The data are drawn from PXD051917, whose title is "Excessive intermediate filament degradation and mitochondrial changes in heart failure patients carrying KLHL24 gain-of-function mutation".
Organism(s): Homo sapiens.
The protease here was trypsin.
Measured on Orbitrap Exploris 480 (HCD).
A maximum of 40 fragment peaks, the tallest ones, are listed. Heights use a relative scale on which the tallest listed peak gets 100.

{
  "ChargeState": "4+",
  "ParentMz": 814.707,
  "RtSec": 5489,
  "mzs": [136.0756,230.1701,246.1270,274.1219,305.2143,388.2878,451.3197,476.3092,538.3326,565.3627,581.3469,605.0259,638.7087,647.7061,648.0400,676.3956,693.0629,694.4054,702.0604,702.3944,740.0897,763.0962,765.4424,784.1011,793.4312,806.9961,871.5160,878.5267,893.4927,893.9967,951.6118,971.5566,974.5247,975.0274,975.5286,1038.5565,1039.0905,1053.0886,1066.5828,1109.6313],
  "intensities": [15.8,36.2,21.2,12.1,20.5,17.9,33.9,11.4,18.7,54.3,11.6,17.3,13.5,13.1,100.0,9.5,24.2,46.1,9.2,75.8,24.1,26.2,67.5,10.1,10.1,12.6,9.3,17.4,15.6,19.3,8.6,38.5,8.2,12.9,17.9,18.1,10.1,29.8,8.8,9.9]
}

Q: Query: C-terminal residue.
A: That is lysine (K).

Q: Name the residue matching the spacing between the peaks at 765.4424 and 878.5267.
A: The interval measures 113.0843 and matches leucine or isoleucine (L/I), residue mass 113.0841.

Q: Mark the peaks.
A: 648.0400 -> b9 3+; 702.3944 -> b10 3+; 765.4424 -> y4; 565.3627 -> y2; 694.4054 -> y3; 971.5566 -> b9 2+; 451.3197 -> y1; 1053.0886 -> b10 2+; 740.0897 -> b11 3+; 246.1270 -> internal IC[Carbamidomethyl]-CO; 305.2143 -> cleaved tag; 538.3326 -> b6 3+; 1038.5565 -> y6; 878.5267 -> y5; 605.0259 -> b8 3+; 136.0756 -> Y immonium; 806.9961 -> b6 2+; 274.1219 -> internal IC[Carbamidomethyl]; 581.3469 -> b7 3+; 476.3092 -> b3 2+; 793.4312 -> b12 3+; 1109.6313 -> b11 2+; 676.3956 -> y3-H2O; 871.5160 -> b7 2+; 951.6118 -> b3

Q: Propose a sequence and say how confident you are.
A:
1. [TMTpro]-K[TMTpro]VDK[TMTpro]NDEAEYIC[Carbamidomethyl]IAENK[TMTpro] [99%]